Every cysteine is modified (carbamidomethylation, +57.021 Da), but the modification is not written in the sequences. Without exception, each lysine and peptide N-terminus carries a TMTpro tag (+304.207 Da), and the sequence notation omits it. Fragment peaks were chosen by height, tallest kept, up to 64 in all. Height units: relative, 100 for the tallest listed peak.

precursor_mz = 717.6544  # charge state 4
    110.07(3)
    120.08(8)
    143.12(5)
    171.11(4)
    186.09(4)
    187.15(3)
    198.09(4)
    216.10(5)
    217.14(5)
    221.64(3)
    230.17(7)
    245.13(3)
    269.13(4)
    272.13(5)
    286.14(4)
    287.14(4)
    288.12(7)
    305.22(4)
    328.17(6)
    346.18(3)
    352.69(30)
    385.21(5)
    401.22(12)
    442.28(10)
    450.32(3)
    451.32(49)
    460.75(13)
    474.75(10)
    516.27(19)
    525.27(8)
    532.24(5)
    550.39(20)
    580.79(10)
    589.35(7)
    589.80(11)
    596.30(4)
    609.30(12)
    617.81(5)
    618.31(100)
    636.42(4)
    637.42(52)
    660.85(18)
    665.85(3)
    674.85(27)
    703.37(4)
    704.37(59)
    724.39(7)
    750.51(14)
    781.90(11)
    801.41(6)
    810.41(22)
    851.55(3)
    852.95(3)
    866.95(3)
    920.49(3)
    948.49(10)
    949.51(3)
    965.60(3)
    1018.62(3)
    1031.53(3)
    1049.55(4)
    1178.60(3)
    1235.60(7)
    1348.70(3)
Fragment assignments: [(110.07, "imm(H)"), (120.08, "imm(F)"), (143.12, "GI-CO internal"), (171.11, "GI internal"), (186.09, "AN internal"), (198.09, "NT-H2O internal"), (216.10, "NT internal"), (217.14, "PF-CO internal"), (221.64, "b1++"), (245.13, "PF internal"), (269.13, "ANT-H2O internal"), (272.13, "VDG internal"), (286.14, "DGI internal"), (287.14, "ANT internal"), (288.12, "TEG internal"), (305.22, "whole tag"), (328.17, "PFT-H2O internal"), (346.18, "PFT internal"), (352.69, "b3++"), (385.21, "GIVD internal"), (401.22, "b4++"), (442.28, "b1"), (451.32, "y1"), (474.75, "b5++"), (516.27, "b6-H2O++"), (525.27, "b6++"), (532.24, "PFTEG internal"), (550.39, "y2"), (580.79, "b7-H2O++"), (589.35, "b2"), (589.80, "b7++"), (609.30, "b8-H2O++"), (618.31, "b8++"), (637.42, "y3"), (665.85, "b9-H2O++"), (674.85, "b9++"), (704.37, "b3"), (724.39, "b10++"), (750.51, "y4"), (781.90, "b11++"), (810.41, "b12++"), (851.55, "y5"), (866.95, "b13++"), (948.49, "b5"), (965.60, "y6"), (1018.62, "y7-H2O"), (1031.53, "b6-H2O"), (1049.55, "b6"), (1235.60, "b8"), (1348.70, "b9")]
Candidates, best first:
  HFDPFTEGIVDGIVANTLSVK (almost certain)
Modifications: only the fixed ones; Formula: C119[13C]14H209N27[15N]4O38; Mass error: +5.5 ppm; Cleavages seen: 19 of 20; Observed mass: 2866.588 Da; Residues the ladder does not order: V14-A15

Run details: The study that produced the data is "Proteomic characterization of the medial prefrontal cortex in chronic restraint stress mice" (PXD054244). The sample was obtained from Mus musculus. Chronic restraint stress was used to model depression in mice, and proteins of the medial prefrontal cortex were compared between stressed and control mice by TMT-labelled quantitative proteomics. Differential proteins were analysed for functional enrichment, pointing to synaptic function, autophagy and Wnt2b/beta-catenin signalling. The sample: material: medial prefrontal cortex. The enzyme used for digestion was trypsin. Which instrument? Orbitrap Fusion Lumos.